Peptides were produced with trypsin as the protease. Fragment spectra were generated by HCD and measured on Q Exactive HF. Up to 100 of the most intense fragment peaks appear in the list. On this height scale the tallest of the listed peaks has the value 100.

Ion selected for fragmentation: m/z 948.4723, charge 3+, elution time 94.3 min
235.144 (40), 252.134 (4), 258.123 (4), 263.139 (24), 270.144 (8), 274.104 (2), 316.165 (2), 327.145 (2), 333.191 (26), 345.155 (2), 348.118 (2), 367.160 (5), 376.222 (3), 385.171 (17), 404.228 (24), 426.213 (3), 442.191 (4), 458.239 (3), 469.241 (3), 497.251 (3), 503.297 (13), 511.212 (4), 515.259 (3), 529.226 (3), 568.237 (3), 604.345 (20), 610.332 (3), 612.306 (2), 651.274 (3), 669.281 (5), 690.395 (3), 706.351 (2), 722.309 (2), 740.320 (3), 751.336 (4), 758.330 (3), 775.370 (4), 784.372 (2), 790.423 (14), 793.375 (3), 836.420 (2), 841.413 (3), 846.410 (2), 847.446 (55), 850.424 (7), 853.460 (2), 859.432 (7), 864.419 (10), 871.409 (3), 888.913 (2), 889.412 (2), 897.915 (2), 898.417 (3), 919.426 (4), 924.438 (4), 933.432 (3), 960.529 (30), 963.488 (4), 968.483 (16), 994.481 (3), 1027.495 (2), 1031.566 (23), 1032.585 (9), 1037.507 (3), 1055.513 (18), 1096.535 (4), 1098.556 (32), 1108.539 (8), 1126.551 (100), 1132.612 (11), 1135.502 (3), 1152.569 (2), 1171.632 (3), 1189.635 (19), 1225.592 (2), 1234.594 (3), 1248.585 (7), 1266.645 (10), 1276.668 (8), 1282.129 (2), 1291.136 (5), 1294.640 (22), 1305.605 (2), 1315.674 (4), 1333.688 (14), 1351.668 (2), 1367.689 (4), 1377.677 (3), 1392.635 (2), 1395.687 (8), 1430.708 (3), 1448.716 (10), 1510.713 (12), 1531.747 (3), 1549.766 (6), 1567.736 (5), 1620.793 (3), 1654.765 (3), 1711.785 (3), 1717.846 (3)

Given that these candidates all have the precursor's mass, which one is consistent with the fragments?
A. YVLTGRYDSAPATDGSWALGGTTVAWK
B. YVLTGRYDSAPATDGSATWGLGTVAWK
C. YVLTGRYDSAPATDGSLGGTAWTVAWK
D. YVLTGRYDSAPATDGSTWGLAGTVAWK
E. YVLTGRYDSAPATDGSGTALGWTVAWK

The answer is E. Matched b and y ions stand at 28 for A, 28 for B, 30 for C, 28 for D and 35 for E.

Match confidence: very strong
Explained peaks: [(235.144, "a2+"), (252.134, "int PAT-H2O"), (258.123, "int AW"), (263.139, "b2+"), (270.144, "int PAT"), (274.104, "int DSA"), (316.165, "y2-NH3+"), (327.145, "int GWT-H2O"), (333.191, "y2+"), (345.155, "int GWT"), (376.222, "b3+"), (385.171, "int PATD"), (404.228, "y3+"), (442.191, "int PATDG"), (458.239, "int LGWT"), (503.297, "y4+"), (529.226, "int PATDGS"), (604.345, "y5+"), (612.306, "b11++"), (690.395, "b6+"), (775.370, "b15-H2O++"), (784.372, "b15++"), (790.423, "y6+"), (847.446, "y7+"), (850.424, "y17-H2O++"), (853.460, "b7+"), (859.432, "y17++"), (897.915, "b18-H2O++"), (898.417, "b18-NH3++"), (933.432, "b19-H2O++"), (960.529, "y8+"), (968.483, "b8+"), (1027.495, "b21++"), (1031.566, "y9+"), (1037.507, "b9-H2O+"), (1055.513, "b9+"), (1098.556, "a10+"), (1108.539, "b10-H2O+"), (1126.551, "b10+"), (1132.612, "y10+"), (1171.632, "y11-H2O+"), (1189.635, "y11+"), (1225.592, "y24-H2O++"), (1234.594, "y24++"), (1266.645, "a12+"), (1276.668, "y12+"), (1282.129, "y25-H2O++"), (1291.136, "y25++"), (1294.640, "b12+"), (1315.674, "y13-H2O+"), (1333.688, "y13+"), (1367.689, "a13+"), (1377.677, "b13-H2O+"), (1395.687, "b13+"), (1430.708, "y14-H2O+"), (1448.716, "y14+"), (1510.713, "b14+"), (1531.747, "y15-H2O+"), (1549.766, "y15+"), (1567.736, "b15+"), (1620.793, "y16+"), (1654.765, "b16+"), (1711.785, "b17+"), (1717.846, "y17+")]